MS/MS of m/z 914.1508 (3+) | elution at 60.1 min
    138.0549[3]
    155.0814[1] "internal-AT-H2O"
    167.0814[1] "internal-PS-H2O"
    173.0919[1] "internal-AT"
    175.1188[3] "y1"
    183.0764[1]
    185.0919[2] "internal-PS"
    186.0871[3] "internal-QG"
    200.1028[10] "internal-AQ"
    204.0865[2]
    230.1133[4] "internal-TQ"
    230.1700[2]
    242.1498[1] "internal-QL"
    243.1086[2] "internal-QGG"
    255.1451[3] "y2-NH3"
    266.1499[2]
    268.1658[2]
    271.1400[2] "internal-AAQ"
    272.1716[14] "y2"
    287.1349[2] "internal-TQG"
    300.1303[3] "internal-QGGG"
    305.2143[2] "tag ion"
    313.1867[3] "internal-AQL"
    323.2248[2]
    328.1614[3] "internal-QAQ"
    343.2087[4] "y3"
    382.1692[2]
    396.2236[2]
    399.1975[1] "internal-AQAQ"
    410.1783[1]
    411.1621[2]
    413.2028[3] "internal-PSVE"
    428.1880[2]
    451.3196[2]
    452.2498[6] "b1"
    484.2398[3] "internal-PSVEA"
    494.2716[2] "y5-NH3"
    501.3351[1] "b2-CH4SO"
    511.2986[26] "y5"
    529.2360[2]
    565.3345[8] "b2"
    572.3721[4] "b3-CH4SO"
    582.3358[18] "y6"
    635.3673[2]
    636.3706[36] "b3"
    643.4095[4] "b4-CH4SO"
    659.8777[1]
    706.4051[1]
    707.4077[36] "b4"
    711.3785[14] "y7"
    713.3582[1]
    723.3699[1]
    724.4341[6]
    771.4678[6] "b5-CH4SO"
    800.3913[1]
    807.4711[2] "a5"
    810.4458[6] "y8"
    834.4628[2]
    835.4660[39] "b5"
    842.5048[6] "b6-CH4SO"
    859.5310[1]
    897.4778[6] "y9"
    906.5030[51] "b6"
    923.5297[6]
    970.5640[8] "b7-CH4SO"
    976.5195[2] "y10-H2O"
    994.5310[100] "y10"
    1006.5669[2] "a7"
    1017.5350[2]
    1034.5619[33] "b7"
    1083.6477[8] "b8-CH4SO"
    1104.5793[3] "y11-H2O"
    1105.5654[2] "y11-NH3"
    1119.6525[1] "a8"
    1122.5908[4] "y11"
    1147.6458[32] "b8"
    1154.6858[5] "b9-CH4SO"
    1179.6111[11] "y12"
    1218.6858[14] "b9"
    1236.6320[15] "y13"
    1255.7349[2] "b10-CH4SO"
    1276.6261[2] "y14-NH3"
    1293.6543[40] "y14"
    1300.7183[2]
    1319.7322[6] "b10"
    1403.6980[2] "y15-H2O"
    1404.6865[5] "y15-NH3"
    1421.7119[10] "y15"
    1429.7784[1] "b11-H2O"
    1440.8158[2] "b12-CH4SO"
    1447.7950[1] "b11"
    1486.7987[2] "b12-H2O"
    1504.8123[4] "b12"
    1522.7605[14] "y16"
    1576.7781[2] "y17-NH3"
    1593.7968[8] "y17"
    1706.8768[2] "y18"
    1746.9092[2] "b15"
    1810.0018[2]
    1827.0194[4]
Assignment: (+304.21)-M(+15.99)LAAQAQLATQGGGQPSVEAPAAPR
Estimated confidence: confident, 99%
Competing matches: -
PTMs: a TMTpro tag on the N-terminus and oxidation on M1 | From protein: Mitochondrial glutamate carrier 1 (Slc25a22, A0A0G2K5L2) | Protein's organism: Rattus norvegicus | Observed mass: 2739.431 Da

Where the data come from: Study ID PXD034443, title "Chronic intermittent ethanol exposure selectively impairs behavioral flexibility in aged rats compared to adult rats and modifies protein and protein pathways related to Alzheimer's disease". Sampled organism(s): Rattus norvegicus. Experimental condition: material: hippocampus; time: young adult (8 weeks old at start); tmt mix: ethanol gavage and water gavage rats; fraction: 24. Enzyme used for proteolysis: trypsin. Instrument = Q Exactive HF.